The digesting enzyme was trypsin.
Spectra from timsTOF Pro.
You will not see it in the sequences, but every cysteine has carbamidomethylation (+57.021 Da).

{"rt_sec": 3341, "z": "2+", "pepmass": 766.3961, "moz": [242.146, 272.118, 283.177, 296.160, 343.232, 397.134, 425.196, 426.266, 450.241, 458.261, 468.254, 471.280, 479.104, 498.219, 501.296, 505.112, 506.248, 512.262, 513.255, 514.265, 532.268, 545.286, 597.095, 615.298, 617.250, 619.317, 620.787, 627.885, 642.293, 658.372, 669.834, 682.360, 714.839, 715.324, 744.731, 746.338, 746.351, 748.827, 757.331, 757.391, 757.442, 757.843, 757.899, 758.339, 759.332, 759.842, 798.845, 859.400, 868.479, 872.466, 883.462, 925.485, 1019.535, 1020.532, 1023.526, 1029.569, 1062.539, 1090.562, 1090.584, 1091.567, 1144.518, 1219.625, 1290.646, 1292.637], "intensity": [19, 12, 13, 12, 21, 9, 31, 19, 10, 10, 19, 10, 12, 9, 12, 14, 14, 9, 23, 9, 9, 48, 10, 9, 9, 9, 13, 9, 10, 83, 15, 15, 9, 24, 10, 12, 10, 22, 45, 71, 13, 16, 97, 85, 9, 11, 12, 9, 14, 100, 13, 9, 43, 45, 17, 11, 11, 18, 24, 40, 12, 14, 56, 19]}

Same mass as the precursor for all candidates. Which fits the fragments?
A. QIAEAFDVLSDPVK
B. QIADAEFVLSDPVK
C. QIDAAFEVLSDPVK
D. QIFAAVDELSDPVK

Option A: QIAEAFDVLSDPVK. b and y ions matched in the spectrum: 11 for A, 8 for B, 7 for C and 6 for D.

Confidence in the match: 0.99
Annotated peaks:
343.23 → y3
458.26 → y4
545.29 → y5
658.37 → y6
757.44 → y7
872.47 → y8
1019.54 → y9
1090.58 → y10
1219.63 → y11
1290.65 → y12
242.15 → b2
513.26 → b5
296.16 → b3-NH3
425.20 → b4-NH3
758.34 → b7-NH3
757.39 → prec-H2O++
757.90 → prec-NH3++
1020.53 → y9 isotope